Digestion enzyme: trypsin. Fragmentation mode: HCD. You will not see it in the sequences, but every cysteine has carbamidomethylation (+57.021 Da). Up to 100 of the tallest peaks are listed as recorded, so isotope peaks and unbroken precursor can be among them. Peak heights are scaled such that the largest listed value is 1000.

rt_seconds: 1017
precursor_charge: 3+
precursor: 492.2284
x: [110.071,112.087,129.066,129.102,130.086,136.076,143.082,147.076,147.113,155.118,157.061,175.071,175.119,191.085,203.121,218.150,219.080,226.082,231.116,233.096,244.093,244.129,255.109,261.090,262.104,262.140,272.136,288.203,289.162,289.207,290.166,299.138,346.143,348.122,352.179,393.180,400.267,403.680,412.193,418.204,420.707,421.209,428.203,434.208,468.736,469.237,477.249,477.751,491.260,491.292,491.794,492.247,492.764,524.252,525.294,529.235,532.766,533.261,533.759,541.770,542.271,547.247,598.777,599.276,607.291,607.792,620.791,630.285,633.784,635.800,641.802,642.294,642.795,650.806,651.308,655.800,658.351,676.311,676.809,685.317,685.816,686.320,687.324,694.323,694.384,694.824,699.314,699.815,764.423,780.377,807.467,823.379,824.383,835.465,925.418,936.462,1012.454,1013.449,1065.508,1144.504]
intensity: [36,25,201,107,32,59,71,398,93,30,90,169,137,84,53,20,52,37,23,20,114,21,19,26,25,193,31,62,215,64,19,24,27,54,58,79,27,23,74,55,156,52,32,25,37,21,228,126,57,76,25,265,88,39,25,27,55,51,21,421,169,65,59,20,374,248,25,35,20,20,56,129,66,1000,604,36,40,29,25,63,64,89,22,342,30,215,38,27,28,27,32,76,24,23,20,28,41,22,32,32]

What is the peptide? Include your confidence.
#1 SSSMELHREENR | near certain

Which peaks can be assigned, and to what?
650.806 [y10++]; 651.308 [y10++ isotope]; 541.770 [y8++]; 147.076 [a2+]; 607.291 [y9++]; 694.323 [y11++]; 607.792 [y9++ isotope]; 477.249 [y7++]; 694.824 [y11++ isotope]; 289.162 [y2+]; 542.271 [y8++ isotope]; 175.071 [b2+]; 420.707 [y6++]; 175.119 [y1+]; 642.294 [y10-NH3++]; 477.751 [y7++ isotope]; 244.093 [b3-H2O+]; 157.061 [b2-H2O+]; 686.320 [y5-NH3+]; 191.085 [int(SM-CO)]; 823.379 [y6-NH3+]; 412.193 [y6-NH3++]; 642.795 [y10-NH3++ isotope]; 547.247 [y4+]; 685.816 [y11-NH3++]; 685.317 [y11-H2O++]; 598.777 [y9-NH3++]; 352.179 [y5++]; 641.802 [y10-H2O++]; 418.204 [y3+]; 532.766 [y8-H2O++]; 348.122 [int(SME)]; 421.209 [y6++ isotope]; 219.080 [int(SM)]; 533.261 [y8-NH3++]; 468.736 [y7-NH3++]; 110.071 [immonium H]; 1065.508 [y8-NH3+]; 272.136 [y2-NH3+]; 936.462 [y7-NH3+]; 529.235 [b9++]; 261.090 [int(ME)]; 262.104 [b3+]; 112.087 [immonium R-NH3]; 434.208 [y10+++]; 824.383 [y6-NH3+ isotope]; 687.324 [y5-NH3+ isotope]; 469.237 [y7-NH3++ isotope]; 533.759 [y8-NH3++ isotope]; 233.096 [int(ME-CO)]; 599.276 [y9-NH3++ isotope]; 290.166 [y2+ isotope]